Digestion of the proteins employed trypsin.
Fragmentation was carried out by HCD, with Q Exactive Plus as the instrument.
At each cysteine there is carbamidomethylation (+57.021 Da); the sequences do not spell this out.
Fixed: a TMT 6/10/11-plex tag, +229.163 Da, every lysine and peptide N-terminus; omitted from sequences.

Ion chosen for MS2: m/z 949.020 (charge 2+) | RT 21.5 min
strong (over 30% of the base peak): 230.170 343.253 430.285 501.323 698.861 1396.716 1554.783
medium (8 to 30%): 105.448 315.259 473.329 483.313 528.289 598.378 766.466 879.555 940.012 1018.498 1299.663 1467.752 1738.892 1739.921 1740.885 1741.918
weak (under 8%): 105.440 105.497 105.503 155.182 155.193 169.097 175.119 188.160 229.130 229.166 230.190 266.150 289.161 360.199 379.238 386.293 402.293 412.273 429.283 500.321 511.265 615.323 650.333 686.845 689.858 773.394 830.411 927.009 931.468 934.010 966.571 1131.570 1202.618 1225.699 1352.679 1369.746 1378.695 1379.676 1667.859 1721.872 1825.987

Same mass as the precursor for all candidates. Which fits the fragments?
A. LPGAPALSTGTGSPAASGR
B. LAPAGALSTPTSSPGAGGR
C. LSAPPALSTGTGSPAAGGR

It is C, LSAPPALSTGTGSPAAGGR. Totals of matched b and y ions: 3 for A, 5 for B and 26 for C.

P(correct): 0.99
What each peak is:
  1396.716 y16
  501.323 b3
  698.861 y16++
  430.285 b2
  230.170 whole tag
  343.253 b1
  1554.783 y18
  473.329 a3
  1299.663 y15
  315.259 a1
  1467.752 y17
  1018.498 y12
  483.313 b3-H2O
  940.012 precursor-H2O++
  528.289 y6
  598.378 b4
  766.466 b6
  879.555 b7
  830.411 y10
  402.293 a2
  412.273 b2-H2O
  1131.570 y13
  175.119 y1
  1369.746 b13
  511.265 y6-NH3
  1379.676 y16-NH3
  650.333 y15++
  931.468 y11
  1378.695 y16-H2O
  1202.618 y14
  360.199 y4
  773.394 y9
  1225.699 b11
  966.571 b8
  266.150 internal-APP
  169.097 internal-AP
  689.858 y16-H2O++
  615.323 y7
  289.161 y3